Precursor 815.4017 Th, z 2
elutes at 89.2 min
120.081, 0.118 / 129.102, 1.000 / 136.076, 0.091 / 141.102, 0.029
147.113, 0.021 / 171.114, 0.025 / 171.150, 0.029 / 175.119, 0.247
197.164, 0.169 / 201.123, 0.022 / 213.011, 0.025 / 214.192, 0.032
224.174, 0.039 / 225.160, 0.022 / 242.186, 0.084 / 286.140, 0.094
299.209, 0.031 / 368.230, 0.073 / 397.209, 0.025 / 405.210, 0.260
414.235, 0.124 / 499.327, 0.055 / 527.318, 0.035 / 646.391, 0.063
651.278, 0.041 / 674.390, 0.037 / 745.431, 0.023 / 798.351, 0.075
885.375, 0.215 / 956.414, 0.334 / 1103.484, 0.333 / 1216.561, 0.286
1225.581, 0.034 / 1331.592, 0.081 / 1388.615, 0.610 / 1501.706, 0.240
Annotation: [(120.081, "imm F"), (171.114, "int IG"), (175.119, "y1"), (214.192, "a2"), (224.174, "b2-H2O"), (225.160, "b2-NH3"), (242.186, "b2"), (286.140, "int IGD"), (299.209, "b3"), (397.209, "b4-NH3"), (405.210, "y3"), (414.235, "b4"), (499.327, "a5"), (527.318, "b5"), (646.391, "a6"), (651.278, "y5"), (674.390, "b6"), (745.431, "b7"), (798.351, "y6"), (885.375, "y7"), (956.414, "y8"), (1103.484, "y9"), (1216.561, "y10"), (1225.581, "b11"), (1331.592, "y11"), (1388.615, "y12"), (1501.706, "y13")]
ID: KIGDLFASFMDTER
Confidence: 0.99
Not ruled out: -
Elemental formula: C72H112N18O23S | Bond coverage: 11 of 13 | Precursor neutral mass: 1628.789 Da

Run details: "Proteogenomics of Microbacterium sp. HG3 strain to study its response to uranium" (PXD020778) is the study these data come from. The sample originates from Microbacterium sp. The sample: strain: HG3. Peptides were generated by digestion with trypsin. Data acquired on Q Exactive HF.